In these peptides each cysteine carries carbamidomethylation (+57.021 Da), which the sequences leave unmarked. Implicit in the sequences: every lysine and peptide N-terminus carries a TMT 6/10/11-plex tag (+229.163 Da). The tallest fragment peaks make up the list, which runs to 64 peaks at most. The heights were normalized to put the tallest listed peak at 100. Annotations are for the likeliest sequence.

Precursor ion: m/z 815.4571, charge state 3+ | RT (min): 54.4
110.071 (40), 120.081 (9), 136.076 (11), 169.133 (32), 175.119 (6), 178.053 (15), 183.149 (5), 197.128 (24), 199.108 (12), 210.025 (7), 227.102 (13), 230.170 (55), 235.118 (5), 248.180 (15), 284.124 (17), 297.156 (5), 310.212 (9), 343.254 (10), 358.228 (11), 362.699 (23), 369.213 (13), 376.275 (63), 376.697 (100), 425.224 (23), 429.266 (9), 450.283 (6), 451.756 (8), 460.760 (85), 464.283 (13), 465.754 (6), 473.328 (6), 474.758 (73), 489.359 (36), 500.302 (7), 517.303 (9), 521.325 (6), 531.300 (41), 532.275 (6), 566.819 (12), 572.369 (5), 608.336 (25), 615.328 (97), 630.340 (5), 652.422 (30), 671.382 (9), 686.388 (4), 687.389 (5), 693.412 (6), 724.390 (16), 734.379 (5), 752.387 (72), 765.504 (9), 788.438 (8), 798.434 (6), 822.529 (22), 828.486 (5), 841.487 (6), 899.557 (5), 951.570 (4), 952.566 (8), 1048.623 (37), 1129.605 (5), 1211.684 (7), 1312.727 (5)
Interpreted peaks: 376.275 is y1 | 489.359 is y2 | 652.422 is y3 | 765.504 is y4 | 822.529 is y5 | 951.570 is y6 | 1048.623 is y7 | 1211.684 is y8 | 1312.727 is y9 | 358.228 is b1 | 429.266 is b2 | 500.302 is b3 | 615.328 is b4 | 752.387 is b5 | 376.697 is b5^2 | 425.224 is b6^2 | 474.758 is b7^2 | 531.300 is b8^2 | 566.819 is b9^2 | 734.379 is b5-H2O | 465.754 is b7-H2O^2 | 608.336 is b10-H2O^2 | 724.390 is a5 | 169.133 is int(PV-CO) | 197.128 is int(PV) | 199.108 is int(PE-CO) | 227.102 is int(PE) | 235.118 is int(HP) | 284.124 is int(PEG) | 310.212 is int(PVI) | 110.071 is immonium H | 136.076 is immonium Y | 230.170 is intact tag
Ranking:
#1 QAADHPVIATYPEGLYLK - confident
Chemical formula: C108[13C]8H180N24[15N]2O31 | Mass error: -0.9 ppm | Bond coverage: 17 of 17 | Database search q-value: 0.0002 | Precursor neutral mass: 2443.349 Da | Stretches of unproven order: none

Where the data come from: The peptides come from proteins digested with trypsin.